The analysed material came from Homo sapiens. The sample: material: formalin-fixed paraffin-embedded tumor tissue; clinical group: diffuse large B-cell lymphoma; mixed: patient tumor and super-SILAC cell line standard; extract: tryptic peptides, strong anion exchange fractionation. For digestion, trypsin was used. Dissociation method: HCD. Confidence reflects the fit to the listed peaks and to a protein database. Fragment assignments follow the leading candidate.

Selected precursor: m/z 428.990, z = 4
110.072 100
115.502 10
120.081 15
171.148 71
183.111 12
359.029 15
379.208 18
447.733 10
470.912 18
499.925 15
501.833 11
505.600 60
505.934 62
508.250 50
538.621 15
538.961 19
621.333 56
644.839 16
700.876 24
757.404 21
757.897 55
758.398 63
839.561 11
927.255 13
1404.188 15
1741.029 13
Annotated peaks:
* 110.07 = imm H
* 120.08 = imm F
* 171.15 = a2
* 379.21 = y3
* 505.60 = y12³⁺
* 505.93 = y12³⁺ M+1
* 508.25 = y4
* 538.62 = y13³⁺
* 538.96 = y13³⁺ M+1
* 621.33 = y5
* 700.88 = y11²⁺
* 757.90 = y12²⁺
* 758.40 = y6
Best match: VVNLERLMHLEFGR
Conf.: 99%
Modifications: none | Formula: C76H125N23O20S | Monoisotopic mass: 1711.9192 Da | Share of listed intensity explained: 77% | Backbone bonds with an ion: 7 of 13 | Organism: Homo sapiens | Precursor neutral mass: 1711.931 Da